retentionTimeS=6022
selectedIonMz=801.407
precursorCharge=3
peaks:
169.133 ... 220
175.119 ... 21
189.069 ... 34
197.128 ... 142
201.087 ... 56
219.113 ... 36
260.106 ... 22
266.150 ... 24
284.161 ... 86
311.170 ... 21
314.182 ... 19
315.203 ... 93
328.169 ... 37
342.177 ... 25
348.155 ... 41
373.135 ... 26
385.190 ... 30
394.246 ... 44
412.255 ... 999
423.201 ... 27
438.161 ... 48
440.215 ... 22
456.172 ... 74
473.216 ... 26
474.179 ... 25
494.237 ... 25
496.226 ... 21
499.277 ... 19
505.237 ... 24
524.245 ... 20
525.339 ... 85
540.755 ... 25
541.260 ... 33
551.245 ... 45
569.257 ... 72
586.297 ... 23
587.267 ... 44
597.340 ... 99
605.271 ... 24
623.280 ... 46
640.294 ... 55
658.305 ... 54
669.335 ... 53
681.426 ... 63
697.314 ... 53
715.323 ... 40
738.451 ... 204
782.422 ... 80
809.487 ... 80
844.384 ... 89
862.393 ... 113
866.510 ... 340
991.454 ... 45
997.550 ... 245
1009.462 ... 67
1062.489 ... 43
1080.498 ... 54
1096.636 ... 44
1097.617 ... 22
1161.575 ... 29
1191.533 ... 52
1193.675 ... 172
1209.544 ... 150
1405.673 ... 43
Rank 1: EGADTIAGFFAEPVMGAGGVIPPAK
Probability correct: 99%
Calculated monoisotopic mass: 2401.1988 Da
Cleavages seen: 17 of 24
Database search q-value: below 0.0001
Source protein: Aminotransferase (Pden_3984, A1B956)
Residues: 212-236
Protein's organism: Paracoccus denitrificans
Residues the ladder does not order: E1-D4, P13-V14, G19-V20, P23-K25
Assigned peaks: 412.255 = y4 | 866.510 = y10 | 997.550 = y11 | 169.133 = PV-CO internal | 738.451 = y8 | 1193.675 = y13 | 1209.544 = b12 | 197.128 = PV internal | 862.393 = b9 | 597.340 = y13++ | 315.203 = y3 | 844.384 = b9-H2O | 525.339 = y5 | 809.487 = y9 | 456.172 = b5-H2O | 569.257 = b6-H2O | 1009.462 = b10 | 681.426 = y7 | 201.087 = AE internal | 640.294 = b7-H2O | 658.305 = b7 | 1080.498 = b11 | 697.314 = b8-H2O | 1191.533 = b12-H2O | 991.454 = b10-H2O | 587.267 = b6 | 394.246 = y4-H2O | 1062.489 = b11-H2O | 1405.673 = b14 | 348.155 = FAE internal | 715.323 = b8 | 328.169 = PVM internal | 219.113 = FA internal | 189.069 = MG internal | 385.190 = PVMG internal | 423.201 = AGFF internal | 373.135 = b4 | 474.179 = b5 | 266.150 = PPA internal | 260.106 = MGA internal | 499.277 = y11++

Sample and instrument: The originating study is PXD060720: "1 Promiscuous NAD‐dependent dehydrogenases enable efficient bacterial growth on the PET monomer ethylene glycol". The material is from Paracoccus denitrificans SD1. Experimental condition: material: cells. Digested with trypsin. How were the spectra acquired? On Orbitrap Exploris 480, using HCD.